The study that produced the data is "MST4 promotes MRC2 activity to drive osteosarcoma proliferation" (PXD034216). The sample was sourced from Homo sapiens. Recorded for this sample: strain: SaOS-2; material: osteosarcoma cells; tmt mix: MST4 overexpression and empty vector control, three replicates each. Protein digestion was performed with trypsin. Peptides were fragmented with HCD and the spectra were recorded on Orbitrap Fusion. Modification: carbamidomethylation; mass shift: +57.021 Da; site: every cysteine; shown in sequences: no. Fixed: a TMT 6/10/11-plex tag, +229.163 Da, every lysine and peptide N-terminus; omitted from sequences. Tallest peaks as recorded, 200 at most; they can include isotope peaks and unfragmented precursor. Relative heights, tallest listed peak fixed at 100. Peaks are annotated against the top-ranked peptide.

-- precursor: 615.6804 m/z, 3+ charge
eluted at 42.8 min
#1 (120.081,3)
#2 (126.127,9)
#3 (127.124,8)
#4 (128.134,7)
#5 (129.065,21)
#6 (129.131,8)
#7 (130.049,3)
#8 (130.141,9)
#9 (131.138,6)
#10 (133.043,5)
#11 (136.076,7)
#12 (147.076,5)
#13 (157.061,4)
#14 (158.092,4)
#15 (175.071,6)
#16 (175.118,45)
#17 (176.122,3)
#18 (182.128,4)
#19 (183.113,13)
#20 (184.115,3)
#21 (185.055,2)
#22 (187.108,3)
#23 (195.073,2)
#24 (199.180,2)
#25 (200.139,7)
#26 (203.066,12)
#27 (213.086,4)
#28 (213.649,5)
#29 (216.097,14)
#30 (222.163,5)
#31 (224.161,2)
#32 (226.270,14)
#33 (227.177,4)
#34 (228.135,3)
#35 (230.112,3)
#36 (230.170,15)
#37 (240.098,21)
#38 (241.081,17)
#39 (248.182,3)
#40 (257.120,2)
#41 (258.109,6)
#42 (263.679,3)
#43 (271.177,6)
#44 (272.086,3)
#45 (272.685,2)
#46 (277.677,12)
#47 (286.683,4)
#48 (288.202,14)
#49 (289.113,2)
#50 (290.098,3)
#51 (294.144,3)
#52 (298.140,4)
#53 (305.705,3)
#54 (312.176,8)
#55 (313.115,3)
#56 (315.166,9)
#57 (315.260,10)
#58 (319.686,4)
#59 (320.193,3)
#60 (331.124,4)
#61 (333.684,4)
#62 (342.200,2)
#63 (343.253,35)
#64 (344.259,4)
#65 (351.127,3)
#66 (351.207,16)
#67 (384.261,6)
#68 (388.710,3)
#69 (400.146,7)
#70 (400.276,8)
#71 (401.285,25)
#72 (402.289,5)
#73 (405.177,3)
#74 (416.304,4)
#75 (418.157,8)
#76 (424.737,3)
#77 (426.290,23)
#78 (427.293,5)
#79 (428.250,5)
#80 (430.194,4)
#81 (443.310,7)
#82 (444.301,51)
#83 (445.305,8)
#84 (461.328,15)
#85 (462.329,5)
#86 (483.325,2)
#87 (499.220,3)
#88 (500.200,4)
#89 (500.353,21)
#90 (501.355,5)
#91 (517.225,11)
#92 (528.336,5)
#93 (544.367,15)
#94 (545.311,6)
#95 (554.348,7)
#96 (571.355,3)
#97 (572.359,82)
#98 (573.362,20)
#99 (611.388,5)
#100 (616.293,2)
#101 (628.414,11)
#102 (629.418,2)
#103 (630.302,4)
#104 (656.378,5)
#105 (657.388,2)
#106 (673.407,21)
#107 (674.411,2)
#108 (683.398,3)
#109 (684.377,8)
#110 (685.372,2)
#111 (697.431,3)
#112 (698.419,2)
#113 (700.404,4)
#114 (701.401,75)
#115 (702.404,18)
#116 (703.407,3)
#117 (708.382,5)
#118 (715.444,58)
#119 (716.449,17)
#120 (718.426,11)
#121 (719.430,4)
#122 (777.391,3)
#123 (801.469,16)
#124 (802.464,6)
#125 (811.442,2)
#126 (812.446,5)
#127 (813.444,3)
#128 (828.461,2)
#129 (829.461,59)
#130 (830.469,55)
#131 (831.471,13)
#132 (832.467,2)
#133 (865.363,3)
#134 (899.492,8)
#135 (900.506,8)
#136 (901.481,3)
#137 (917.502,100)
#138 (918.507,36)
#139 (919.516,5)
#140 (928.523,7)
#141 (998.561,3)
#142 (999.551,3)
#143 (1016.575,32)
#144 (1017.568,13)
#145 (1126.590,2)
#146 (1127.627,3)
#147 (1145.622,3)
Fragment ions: 175.12 (y1 +R), 288.20 (y2 +I), 401.29 (y3 +L), 500.35 (y4 +V), 628.41 (y5 +Q), 715.44 (y6 +S), 917.50 (y8 +SD), 1016.58 (y9 +V), 343.25 (b1 +L), 444.30 (b2 +T), 572.36 (b3 +Q), 701.40 (b4 +E), 829.46 (b5 +Q), 928.52 (b6 +V), 158.09 (y1-NH3), 271.18 (y2-NH3), 384.26 (y3-NH3), 483.33 (y4-NH3), 611.39 (y5-NH3), 697.43 (y6-H2O), 698.42 (y6-NH3), 899.49 (y8-H2O), 998.56 (y9-H2O), 999.55 (y9-NH3), 426.29 (b2-H2O), 554.35 (b3-H2O), 684.38 (b4-NH3), 811.44 (b5-H2O), 315.26 (a1), 416.30 (a2), 544.37 (a3), 673.41 (a4), 801.47 (a5), 175.07 (int. SD-CO), 185.06 (int. SD-H2O), 187.11 (int. VS), 199.18 (int. LI-CO), 200.14 (int. QV-CO), 203.07 (int. SD), 216.10 (int. SQ), 227.18 (int. LI), 228.14 (int. QV), 230.11 (int. TQ), 240.10 (int. QE-H2O), 258.11 (int. QE), 272.09 (int. SDS-H2O), 290.10 (int. SDS), 313.12 (int. DSQ-H2O), 315.17 (int. QVS), 331.12 (int. DSQ), 418.16 (int. SDSQ), 428.25 (int. SQVL), 430.19 (int. QVSD), 230.17 (tag ion), 126.13 (reporter), 127.12 (reporter), 128.13 (reporter), 129.13 (reporter), 130.14 (reporter), 131.14 (reporter), 176.12 (y1 13C), 344.26 (b1 13C), 402.29 (y3 13C), 427.29 (b2-H2O 13C), 445.31 (b2 13C), 501.36 (y4 13C), 573.36 (b3 13C), 629.42 (y5 13C), 674.41 (a4 13C), 702.40 (b4 13C), 703.41 (b4 13C2), 716.45 (y6 13C), 830.47 (b5 13C), 831.47 (b5 13C2), 918.51 (y8 13C), 919.52 (y8 13C2)
Best candidate: LTQEQVSDSQVLIR (prob. 0.99)
PTMs: only the fixed ones
Calculated mass: 1844.0206 Da
Error: -0.7 ppm
Protein's organism: Homo sapiens
Stretches of unproven order: S7-D8